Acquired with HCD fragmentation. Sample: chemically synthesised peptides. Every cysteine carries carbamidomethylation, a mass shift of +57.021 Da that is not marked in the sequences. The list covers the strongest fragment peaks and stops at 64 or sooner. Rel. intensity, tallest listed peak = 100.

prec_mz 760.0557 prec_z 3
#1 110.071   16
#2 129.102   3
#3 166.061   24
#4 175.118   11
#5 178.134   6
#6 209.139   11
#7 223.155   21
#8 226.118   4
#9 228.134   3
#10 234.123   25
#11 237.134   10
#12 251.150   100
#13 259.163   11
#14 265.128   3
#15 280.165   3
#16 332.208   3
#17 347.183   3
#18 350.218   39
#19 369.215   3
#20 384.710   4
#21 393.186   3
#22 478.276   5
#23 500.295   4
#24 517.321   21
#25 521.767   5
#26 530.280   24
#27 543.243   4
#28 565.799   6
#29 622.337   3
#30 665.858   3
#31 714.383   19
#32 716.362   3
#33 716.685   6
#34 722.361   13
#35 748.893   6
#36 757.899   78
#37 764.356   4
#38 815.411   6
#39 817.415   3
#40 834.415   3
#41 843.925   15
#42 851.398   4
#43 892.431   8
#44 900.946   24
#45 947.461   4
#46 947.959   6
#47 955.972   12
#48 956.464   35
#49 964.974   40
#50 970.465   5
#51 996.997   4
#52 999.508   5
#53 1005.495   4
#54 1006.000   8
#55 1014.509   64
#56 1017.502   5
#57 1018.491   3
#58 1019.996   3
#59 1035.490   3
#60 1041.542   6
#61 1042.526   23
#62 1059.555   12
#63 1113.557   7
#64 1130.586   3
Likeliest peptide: LHVQNGDSPSLAPQTTDSRVR [near certain]
Modified residues: none | Chemical formula: C94H156N32O34 | Calculated monoisotopic mass: 2277.1462 Da | Precursor error: -0.4 ppm | Share of listed intensity explained: 85% | Bonds covered: 14 of 20 | Neutral mass: 2277.145 Da | Residues the ladder does not order: P13-D17, S18-V20
Matched peaks:
#1 110.071   16 [imm H]
#2 129.102   3 [?]
#3 166.061   24 [?]
#4 175.118   11 [y1]
#5 178.134   6 [?]
#6 209.139   11 [internal-HV-CO]
#7 223.155   21 [a2]
#8 226.118   4 [internal-PQ]
#9 228.134   3 [internal-VQ]
#10 234.123   25 [?]
#11 237.134   10 [internal-HV]
#12 251.150   100 [b2]
#13 259.163   11 [y4++]
#14 265.128   3 [?]
#15 280.165   3 [?]
#16 332.208   3 [b3-H2O]
#17 347.183   3 [?]
#18 350.218   39 [b3]
#19 369.215   3 [internal-PSLA]
#20 384.710   4 [?]
#21 393.186   3 [?]
#22 478.276   5 [b4]
#23 500.295   4 [y4-NH3]
#24 517.321   21 [y4]
#25 521.767   5 [y9-NH3++]
#26 530.280   24 [y9++]
#27 543.243   4 [internal-PQTTD]
#28 565.799   6 [y10++]
#29 622.337   3 [y11++]
#30 665.858   3 [y12++]
#31 714.383   19 [y13++]
#32 716.362   3 [y6-NH3]
#33 716.685   6 [?]
#34 722.361   13 [y20+++]
#35 748.893   6 [y14-H2O++]
#36 757.899   78 [y14++]
#37 764.356   4 [?]
#38 815.411   6 [y15++]
#39 817.415   3 [y7-NH3]
#40 834.415   3 [?]
#41 843.925   15 [y16++]
#42 851.398   4 [b8]
#43 892.431   8 [y17-NH3++]
#44 900.946   24 [y17++]
#45 947.461   4 [?]
#46 947.959   6 [?]
#47 955.972   12 [y18-H2O++]
#48 956.464   35 [y18-NH3++]
#49 964.974   40 [y18++]
#50 970.465   5 [?]
#51 996.997   4 [?]
#52 999.508   5 [?]
#53 1005.495   4 [y19-H2O++]
#54 1006.000   8 [y19-NH3++]
#55 1014.509   64 [y19++]
#56 1017.502   5 [?]
#57 1018.491   3 [?]
#58 1019.996   3 [?]
#59 1035.490   3 [b10]
#60 1041.542   6 [y9-H2O]
#61 1042.526   23 [y9-NH3]
#62 1059.555   12 [y9]
#63 1113.557   7 [y10-NH3]
#64 1130.586   3 [y10]